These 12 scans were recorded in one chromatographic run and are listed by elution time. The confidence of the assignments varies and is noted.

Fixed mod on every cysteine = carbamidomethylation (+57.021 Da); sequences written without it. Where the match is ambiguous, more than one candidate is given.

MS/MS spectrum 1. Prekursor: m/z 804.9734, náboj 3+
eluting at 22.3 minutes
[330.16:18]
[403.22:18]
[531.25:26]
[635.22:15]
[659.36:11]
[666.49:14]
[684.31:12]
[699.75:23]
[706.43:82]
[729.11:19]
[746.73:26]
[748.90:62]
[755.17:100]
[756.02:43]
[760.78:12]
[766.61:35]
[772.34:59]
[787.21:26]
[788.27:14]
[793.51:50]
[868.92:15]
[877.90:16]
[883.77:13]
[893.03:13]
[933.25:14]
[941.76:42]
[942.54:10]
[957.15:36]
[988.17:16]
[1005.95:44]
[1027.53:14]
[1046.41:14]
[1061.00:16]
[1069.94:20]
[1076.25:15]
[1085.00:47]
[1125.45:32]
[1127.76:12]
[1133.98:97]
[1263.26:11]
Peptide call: SASNGS[Phospho]KTDT[Phospho]EEEEEQQQQK (confidence 0.25) / SAS[Phospho]NGS[Phospho]KTDTEEEEEQQQQK (confidence 0.15) / SASNGS[Phospho]KT[Phospho]DTEEEEEQQQQK (confidence 0.10) / SAS[Phospho]NGSKTDT[Phospho]EEEEEQQQQK (confidence 0.10) / none of these (confidence 0.40)
Peak identities (first sequence): 1133.98: b19++, 748.90: b13++, 772.34: p-H3PO4+++, 1005.95: b17++, 941.76: b16++, 957.15: b17-H3PO4++, 531.25: y4, 699.75: b13-H3PO4++, 1069.94: b18++, 330.16: y5++, 403.22: y3, 1061.00: b18-H2O++, 877.90: b15++, 868.92: b15-H2O++, 635.22: b12-H3PO4++, 666.49: y15+++, 1027.53: y16++, 1046.41: y8, 933.25: b16-NH3++ or b16-H2O++, 893.03: b16-H3PO4++, 1127.76: y18++, 684.31: b12++ or a7, 659.36: y5

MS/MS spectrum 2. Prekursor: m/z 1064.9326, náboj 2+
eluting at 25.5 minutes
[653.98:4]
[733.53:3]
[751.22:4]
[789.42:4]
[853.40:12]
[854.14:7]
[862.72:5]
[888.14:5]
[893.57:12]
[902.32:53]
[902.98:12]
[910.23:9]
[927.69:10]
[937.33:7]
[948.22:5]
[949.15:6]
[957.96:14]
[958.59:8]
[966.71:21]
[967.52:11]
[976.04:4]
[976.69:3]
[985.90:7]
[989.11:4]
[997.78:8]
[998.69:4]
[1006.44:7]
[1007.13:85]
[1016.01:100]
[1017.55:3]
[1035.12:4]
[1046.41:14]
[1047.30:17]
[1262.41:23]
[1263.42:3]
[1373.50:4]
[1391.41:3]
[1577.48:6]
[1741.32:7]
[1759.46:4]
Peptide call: ASS[Phospho]PEGEEPASPQQSKS[Phospho]PR (confidence 0.45) / ASS[Phospho]PEGEEPAS[Phospho]PQQSKSPR (confidence 0.40) / ASS[Phospho]PEGEEPASPQQS[Phospho]KSPR (confidence 0.10)
Protein match: Partitioning defective 3 homolog B (Pard3b, Q9CSB4)
Organism: Mus musculus
Peak identities (first sequence): 1016.01: p-H3PO4++, 1007.13: y8, 902.32: y16++, 1262.41: y11, 853.40: y16-H3PO4++, 910.23: y7, 985.90: y17++, 937.33: b10-H3PO4, 1577.48: y14, 1373.50: y12-H2O, 653.98: y5, 1035.12: b10, 1759.46: b17-H3PO4, 789.42: y14++, 1391.41: y12, 976.69: y17-H2O++, 1263.42: y11 isotope

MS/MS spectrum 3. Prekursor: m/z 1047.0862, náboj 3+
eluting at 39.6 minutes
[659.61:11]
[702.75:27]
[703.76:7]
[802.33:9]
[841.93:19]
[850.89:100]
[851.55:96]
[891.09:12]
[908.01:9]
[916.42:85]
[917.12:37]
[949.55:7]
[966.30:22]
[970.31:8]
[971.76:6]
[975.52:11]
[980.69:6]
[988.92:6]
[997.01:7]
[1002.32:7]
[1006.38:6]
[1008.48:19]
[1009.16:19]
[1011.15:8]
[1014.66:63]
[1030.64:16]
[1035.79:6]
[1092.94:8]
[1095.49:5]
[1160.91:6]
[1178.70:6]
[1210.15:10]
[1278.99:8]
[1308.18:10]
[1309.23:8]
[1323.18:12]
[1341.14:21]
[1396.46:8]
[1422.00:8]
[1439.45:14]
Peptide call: NTSS[Phospho]DNS[Phospho]DVEVMPAQSPREDEESSIQK (confidence 0.25) / NTS[Phospho]SDNS[Phospho]DVEVMPAQSPREDEESSIQK (confidence 0.20) / NTS[Phospho]S[Phospho]DNSDVEVMPAQSPREDEESSIQK (confidence 0.15) / NT[Phospho]SSDNS[Phospho]DVEVMPAQSPREDEESSIQK (confidence 0.10) / none of these (confidence 0.30)
Peak identities (first sequence): 850.89: y15++, 916.42: y16++, 1014.66: p-H3PO4+++, 702.75: y12++, 966.30: y17++, 1009.16: y26+++, 841.93: y15-H2O++, 1030.64: y18++, 1439.45: b12, 891.09: y23+++, 659.61: y11++, 975.52: y25+++, 1308.18: b11, 802.33: y14++ or y7-H2O, 1309.23: b11 isotope

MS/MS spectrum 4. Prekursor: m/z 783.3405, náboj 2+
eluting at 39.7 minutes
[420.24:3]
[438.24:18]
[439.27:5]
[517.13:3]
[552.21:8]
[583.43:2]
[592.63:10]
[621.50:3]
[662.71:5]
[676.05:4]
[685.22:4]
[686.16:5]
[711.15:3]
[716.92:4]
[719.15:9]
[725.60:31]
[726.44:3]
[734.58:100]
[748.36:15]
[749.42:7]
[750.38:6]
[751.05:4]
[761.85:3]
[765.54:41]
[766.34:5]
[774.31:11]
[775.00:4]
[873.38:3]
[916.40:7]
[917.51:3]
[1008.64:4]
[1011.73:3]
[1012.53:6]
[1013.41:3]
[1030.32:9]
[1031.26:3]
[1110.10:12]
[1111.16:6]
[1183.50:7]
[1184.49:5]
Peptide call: GSAS[Phospho]PGLS[Phospho]PLTPGHK (confidence 0.90)
Protein match: Telomere-associated protein RIF1 (Rif1, Q6PR54)
Organism: Mus musculus
Order not shown by the fragments: G1-S4, P5-L7, S8-T11, P12-K15
Peak identities: 734.58: p-H3PO4++, 438.24: y4, 774.31: p-H2O++, 592.63: y11++, 719.15: b8-H3PO4, 1030.32: b11-H3PO4, 552.21: b7-H3PO4, 1183.50: y11, 916.40: y8, 1012.53: y9-NH3, 1013.41: y9-NH3 isotope, 917.51: y8 isotope, 420.24: y4-H2O, 1031.26: b11-H3PO4 isotope

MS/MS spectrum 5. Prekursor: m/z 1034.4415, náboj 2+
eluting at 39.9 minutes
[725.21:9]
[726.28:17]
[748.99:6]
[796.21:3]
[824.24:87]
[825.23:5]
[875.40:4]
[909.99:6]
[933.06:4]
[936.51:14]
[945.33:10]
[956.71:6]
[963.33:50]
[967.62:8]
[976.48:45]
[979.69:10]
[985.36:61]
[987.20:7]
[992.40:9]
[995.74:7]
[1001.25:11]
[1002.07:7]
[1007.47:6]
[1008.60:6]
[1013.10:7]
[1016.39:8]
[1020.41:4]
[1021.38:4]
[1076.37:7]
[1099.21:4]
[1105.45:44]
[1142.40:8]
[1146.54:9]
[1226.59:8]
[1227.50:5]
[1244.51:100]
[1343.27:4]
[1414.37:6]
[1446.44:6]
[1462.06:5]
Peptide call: RSS[Phospho]DQAVPAIPTSNSYS[Phospho]K (confidence 0.20) / RS[Phospho]SDQAVPAIPTSNSYS[Phospho]K (confidence 0.20) / RSS[Phospho]DQAVPAIPTSNS[Phospho]YSK (confidence 0.10) / RSS[Phospho]DQAVPAIPTS[Phospho]NSYSK (confidence 0.10) / none of these (confidence 0.40)
Peak identities (first sequence): 1244.51: y11, 824.24: b7, 985.36: p-H3PO4++, 963.33: y8, 1105.45: b10, 726.28: b7-H3PO4, 945.33: y8-H2O, 1146.54: y11-H3PO4, 992.40: b9, 725.21: b6, 1226.59: y11-H2O, 1076.37: y9, 1007.47: b10-H3PO4, 825.23: b7 isotope, 796.21: a7

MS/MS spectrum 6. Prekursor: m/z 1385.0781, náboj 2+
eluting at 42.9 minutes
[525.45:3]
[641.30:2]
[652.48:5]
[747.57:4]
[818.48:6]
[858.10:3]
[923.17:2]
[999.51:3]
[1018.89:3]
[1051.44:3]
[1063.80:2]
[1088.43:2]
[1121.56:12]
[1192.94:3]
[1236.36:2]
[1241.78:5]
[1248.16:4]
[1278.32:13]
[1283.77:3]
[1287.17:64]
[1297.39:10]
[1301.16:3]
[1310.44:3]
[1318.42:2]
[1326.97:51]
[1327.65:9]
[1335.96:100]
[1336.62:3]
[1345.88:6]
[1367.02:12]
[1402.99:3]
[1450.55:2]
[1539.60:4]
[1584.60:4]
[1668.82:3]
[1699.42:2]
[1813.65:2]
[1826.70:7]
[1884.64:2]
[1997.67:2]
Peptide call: ASQGLISAVENS[Phospho]ES[Phospho]DSSEAKEEVSR (confidence 0.50) / ASQGLIS[Phospho]AVENSES[Phospho]DSSEAKEEVSR (confidence 0.10) / ASQGLIS[Phospho]AVENS[Phospho]ESDSSEAKEEVSR (confidence 0.05) / none of these (confidence 0.35)
Peak identities (first sequence): 1335.96: p-H3PO4++, 1367.02: b13, 1121.56: y10, 1297.39: y23-H2O++, 818.48: y7, 747.57: y6, 1051.44: y19-H3PO4++, 923.17: y16-H3PO4++, 1813.65: y15

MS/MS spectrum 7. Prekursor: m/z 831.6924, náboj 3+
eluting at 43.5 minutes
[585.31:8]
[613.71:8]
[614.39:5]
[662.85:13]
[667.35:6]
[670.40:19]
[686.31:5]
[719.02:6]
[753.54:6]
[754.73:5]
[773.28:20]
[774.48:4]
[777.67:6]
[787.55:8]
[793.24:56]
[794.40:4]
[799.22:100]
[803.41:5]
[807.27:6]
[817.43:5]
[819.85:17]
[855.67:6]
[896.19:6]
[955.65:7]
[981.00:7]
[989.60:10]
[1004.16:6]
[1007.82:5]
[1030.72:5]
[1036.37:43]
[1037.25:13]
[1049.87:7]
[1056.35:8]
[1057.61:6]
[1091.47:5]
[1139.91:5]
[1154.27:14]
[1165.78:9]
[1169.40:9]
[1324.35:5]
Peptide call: ITVEKDPDSALGISDGETS[Phospho]PSS[Phospho]K (confidence 0.25) / ITVEKDPDSALGISDGETS[Phospho]PS[Phospho]SK (confidence 0.25) / ITVEKDPDSALGIS[Phospho]DGETS[Phospho]PSSK (confidence 0.15) / ITVEKDPDSALGISDGET[Phospho]S[Phospho]PSSK (confidence 0.05) / none of these (confidence 0.30)
Peak identities (first sequence): 799.22: p-H3PO4+++, 670.40: b13++ or y13-H3PO4++, 1154.27: y10, 662.85: y12++, 989.60: b19-H2O++, 1169.40: b11, 1056.35: b10 or y10-H3PO4, 613.71: b12++ or y12-H3PO4++, 585.31: b11++ or y11-H3PO4++, 1139.91: y21++, 1324.35: y12, 686.31: b6

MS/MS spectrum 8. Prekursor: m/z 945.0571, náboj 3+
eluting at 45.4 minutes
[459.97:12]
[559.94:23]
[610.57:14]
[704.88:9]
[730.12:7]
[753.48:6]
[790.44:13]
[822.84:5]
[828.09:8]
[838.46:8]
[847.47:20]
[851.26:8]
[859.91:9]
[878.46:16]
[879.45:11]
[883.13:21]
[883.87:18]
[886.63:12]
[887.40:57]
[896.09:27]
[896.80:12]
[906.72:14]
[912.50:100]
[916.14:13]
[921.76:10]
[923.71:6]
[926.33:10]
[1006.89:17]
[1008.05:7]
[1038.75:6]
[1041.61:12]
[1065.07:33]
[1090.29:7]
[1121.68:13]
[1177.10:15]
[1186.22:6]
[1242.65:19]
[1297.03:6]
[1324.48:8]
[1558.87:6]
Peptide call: SVYIELDSDS[Phospho]S[Phospho]EETVTKPGDCSVR (confidence 0.30) / SVYIELDS[Phospho]DSS[Phospho]EETVTKPGDCSVR (confidence 0.25) / SVYIELDSDS[Phospho]SEET[Phospho]VTKPGDCSVR (confidence 0.05) / SVYIELDS[Phospho]DS[Phospho]SEETVTKPGDCSVR (confidence 0.05) / none of these (confidence 0.35)
Peak identities (first sequence): 912.50: p-H3PO4+++, 1065.07: y18++, 559.94: y10++, 883.13: y22+++, 1242.65: y21++, 1177.10: y20-H2O++, 906.72: y15++, 610.57: y11++ or y16-H3PO4+++, 916.14: y23+++, 790.44: y7, 1121.68: y19++, 459.97: y8++, 1324.48: y22++ or y23-H3PO4++, 1186.22: y20++, 822.84: y14++

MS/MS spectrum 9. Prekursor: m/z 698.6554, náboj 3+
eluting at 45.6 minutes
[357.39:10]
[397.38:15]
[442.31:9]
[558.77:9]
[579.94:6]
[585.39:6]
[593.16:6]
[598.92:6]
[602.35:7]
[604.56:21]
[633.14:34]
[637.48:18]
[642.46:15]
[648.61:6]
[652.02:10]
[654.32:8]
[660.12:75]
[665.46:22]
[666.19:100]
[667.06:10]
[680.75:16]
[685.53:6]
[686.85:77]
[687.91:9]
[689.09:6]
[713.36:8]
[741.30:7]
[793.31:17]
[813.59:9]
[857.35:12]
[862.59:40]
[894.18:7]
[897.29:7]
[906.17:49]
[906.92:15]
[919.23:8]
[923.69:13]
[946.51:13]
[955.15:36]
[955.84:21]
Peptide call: AIVSPFHS[Phospho]PPSTPSS[Phospho]PGIR (confidence 0.60) / AIVSPFHS[Phospho]PPSTPS[Phospho]SPGIR (confidence 0.10) / AIVSPFHSPPS[Phospho]TPSS[Phospho]PGIR (confidence 0.05) / AIVSPFHSPPST[Phospho]PSS[Phospho]PGIR (confidence 0.05) / none of these (confidence 0.20)
Peak identities (first sequence): 666.19: p-H3PO4+++, 906.17: y16++, 862.59: y15++, 955.15: y17++, 604.56: y16+++, 637.48: y17+++, 793.31: y7, 642.46: b12-H2O++ or y18-H3PO4+++, 397.38: y7++, 946.51: y17-H2O++, 442.31: y4, 813.59: y15-H3PO4++ or y14++, 919.23: b8, 602.35: b12-H3PO4++

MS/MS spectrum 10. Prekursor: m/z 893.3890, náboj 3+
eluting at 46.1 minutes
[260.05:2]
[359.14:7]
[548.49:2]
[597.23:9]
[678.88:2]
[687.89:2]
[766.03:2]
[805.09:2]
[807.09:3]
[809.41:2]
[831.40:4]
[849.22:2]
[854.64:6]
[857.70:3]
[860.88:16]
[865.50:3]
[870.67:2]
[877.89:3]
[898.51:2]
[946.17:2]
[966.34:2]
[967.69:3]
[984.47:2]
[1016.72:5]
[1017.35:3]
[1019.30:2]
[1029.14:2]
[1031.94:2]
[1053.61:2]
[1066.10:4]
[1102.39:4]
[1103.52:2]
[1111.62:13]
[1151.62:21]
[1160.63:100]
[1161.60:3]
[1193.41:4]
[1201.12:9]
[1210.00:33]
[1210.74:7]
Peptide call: MQVPTAEEMSSLT[Phospho]PESS[Phospho]PELAKR (confidence 0.40) / MQVPTAEEMS[Phospho]SLTPESS[Phospho]PELAKR (confidence 0.15) / MQVPTAEEMSS[Phospho]LTPESS[Phospho]PELAKR (confidence 0.10) / MQVPTAEEMSSLT[Phospho]PES[Phospho]SPELAKR (confidence 0.10) / none of these (confidence 0.25)
Peak identities (first sequence): 1160.63: y20++, 1210.00: y21++, 1151.62: y20-H2O++, 860.88: p-H3PO4+++, 1111.62: y20-H3PO4++, 597.23: y10++, 1201.12: y21-H2O++, 359.14: b3, 1193.41: y10, 831.40: y14++, 1017.35: b9, 260.05: b2

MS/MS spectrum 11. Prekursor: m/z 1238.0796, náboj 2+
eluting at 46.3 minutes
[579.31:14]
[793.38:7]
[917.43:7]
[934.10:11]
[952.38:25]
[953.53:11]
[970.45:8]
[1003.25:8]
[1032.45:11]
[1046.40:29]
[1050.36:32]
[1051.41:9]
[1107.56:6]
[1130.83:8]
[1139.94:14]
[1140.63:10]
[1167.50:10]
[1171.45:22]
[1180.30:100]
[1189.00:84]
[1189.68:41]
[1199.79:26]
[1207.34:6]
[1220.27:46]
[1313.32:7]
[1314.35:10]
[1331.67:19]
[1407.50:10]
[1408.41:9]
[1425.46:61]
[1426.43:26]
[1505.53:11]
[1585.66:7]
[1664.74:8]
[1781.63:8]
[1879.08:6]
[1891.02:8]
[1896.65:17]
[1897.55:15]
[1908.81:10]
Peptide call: S[Phospho]AVKTPEASVPTT[Phospho]PELQPFTSK (confidence 0.35) / SAVKT[Phospho]PEASVPTT[Phospho]PELQPFTSK (confidence 0.35) / SAVKT[Phospho]PEASVPT[Phospho]TPELQPFTSK (confidence 0.05) / S[Phospho]AVKTPEASVPT[Phospho]TPELQPFTSK (confidence 0.05) / none of these (confidence 0.20)
Protein match: Mediator of DNA damage checkpoint protein 1 (Mdc1, Q5PSV9)
Organism: Mus musculus
Peak identities (first sequence): 1189.00: p-H3PO4++, 1425.46: y12, 1050.36: b10, 1046.40: y9, 1426.43: y12 isotope, 952.38: b10-H3PO4, 1331.67: b13-H3PO4, 1896.65: b17, 1897.55: b17 isotope, 579.31: y5, 953.53: b10-H3PO4 isotope, 934.10: b9-NH3, 1032.45: b10-H2O, 1908.81: y17, 1407.50: y12-H2O, 1051.41: b10 isotope, 1408.41: y12-H2O isotope, 1664.74: y15-H2O, 793.38: b7

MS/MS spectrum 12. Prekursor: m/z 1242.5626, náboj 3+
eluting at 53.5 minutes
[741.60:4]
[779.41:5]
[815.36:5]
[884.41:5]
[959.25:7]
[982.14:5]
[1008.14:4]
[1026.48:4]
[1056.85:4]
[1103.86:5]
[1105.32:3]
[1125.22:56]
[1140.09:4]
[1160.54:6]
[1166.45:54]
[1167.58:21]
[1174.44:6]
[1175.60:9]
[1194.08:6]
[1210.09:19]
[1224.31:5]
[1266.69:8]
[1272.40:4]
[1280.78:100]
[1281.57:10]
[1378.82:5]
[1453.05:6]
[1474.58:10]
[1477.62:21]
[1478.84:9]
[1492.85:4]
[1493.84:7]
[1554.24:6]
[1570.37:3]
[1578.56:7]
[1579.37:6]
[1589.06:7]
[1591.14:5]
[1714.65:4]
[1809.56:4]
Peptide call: LAALKDEPQTVPDVPSFGDS[Phospho]PPLS[Phospho]PIDMDTQER (confidence 0.45) / LAALKDEPQTVPDVPS[Phospho]FGDSPPLS[Phospho]PIDMDTQER (confidence 0.10) / none of these (confidence 0.45)
Peak identities (first sequence): 1280.78: y22++, 1125.22: y19++, 1166.45: b11, 1477.62: b14, 1167.58: b11 isotope, 1210.09: p-H3PO4+++, 1474.58: b27++, 1175.60: y31-NH3+++ or y31-H2O+++, 1578.56: y13, 959.25: y16++, 1579.37: y13 isotope, 1174.44: y20++, 779.41: y6

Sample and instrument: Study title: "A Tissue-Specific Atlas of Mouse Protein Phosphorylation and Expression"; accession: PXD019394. The biological material was derived from Mus musculus. Tissue protein extracts separated by SDS-PAGE (65 µg), gel slices digested in-gel with trypsin; phosphopeptides enriched by SCX fractionation and IMAC; LC-MS/MS on LTQ-Velos-Orbitrap. Conditions of this sample: run type: fraction series; material: testis; extract: phosphopeptides, SCX-IMAC enrichment; fraction: 5. Enzyme used for proteolysis: trypsin. Method used for fragmentation: CID. Fragments were measured at unit resolution, so match them within 0.5 m/z.